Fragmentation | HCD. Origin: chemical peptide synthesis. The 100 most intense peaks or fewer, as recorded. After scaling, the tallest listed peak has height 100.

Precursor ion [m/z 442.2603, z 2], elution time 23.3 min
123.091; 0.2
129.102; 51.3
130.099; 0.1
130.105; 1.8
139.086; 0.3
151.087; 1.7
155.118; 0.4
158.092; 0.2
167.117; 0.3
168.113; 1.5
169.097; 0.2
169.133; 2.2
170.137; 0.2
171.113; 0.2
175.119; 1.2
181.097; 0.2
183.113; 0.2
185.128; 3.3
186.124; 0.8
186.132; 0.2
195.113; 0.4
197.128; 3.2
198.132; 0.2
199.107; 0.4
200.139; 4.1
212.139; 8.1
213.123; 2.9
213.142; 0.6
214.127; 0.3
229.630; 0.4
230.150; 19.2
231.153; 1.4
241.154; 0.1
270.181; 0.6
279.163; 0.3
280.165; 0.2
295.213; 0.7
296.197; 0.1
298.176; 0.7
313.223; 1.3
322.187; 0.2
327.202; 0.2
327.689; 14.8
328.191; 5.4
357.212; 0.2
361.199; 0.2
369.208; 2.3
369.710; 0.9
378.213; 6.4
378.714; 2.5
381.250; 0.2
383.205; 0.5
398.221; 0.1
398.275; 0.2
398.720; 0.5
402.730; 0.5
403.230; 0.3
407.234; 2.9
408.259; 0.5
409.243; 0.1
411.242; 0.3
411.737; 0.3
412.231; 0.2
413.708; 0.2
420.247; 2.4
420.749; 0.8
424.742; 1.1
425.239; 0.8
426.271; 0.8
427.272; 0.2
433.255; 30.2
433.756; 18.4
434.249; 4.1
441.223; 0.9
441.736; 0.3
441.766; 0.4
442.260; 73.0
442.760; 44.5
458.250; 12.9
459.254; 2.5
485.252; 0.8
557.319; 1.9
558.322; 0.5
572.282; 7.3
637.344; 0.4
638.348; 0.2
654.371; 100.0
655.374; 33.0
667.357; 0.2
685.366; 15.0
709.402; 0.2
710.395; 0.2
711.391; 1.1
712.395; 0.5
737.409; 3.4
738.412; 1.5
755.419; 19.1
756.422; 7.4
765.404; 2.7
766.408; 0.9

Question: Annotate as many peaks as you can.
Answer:
175.119 → y1 +R
361.199 → y2 +W
458.250 → y3 +P
557.319 → y4 +V
279.163 → y4++
654.371 → y5 +P
327.689 → y5++
755.419 → y6 +T
378.213 → y6++
230.150 → b2 +KT
327.202 → b3 +P
426.271 → b4 +V
709.402 → b6 +PW
158.092 → y1-NH3
637.344 → y5-NH3
737.409 → y6-H2O
369.208 → y6-H2O++
212.139 → b2-H2O
213.123 → b2-NH3
408.259 → b4-H2O
409.243 → b4-NH3
398.275 → a4
433.255 → precursor-H2O++
442.260 → precursor++
169.133 → int(PV-CO)
171.113 → int(TP-CO)
181.097 → int(TP-H2O)
197.128 → int(PV)
199.107 → int(TP)
280.165 → int(TPV-H2O)
298.176 → int(TPV)
383.205 → int(VPW)
170.137 → int(PV-CO) isotope
198.132 → int(PV) isotope
213.142 → b2-H2O isotope
214.127 → b2-NH3 isotope
231.153 → b2 isotope
328.191 → y5++ isotope
369.710 → y6-H2O++ isotope
378.714 → y6++ isotope
427.272 → b4 isotope
433.756 → precursor-H2O++ isotope
442.760 → precursor++ isotope
459.254 → y3 isotope
558.322 → y4 isotope
638.348 → y5-NH3 isotope
655.374 → y5 isotope
738.412 → y6-H2O isotope
756.422 → y6 isotope

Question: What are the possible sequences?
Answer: KTPVPWR
Confidence: confident, 99%

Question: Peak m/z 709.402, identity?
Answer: Ion: b6. m/z: 709.402. Corresponds to the first 6 residues (KTPVPW), charge 1+.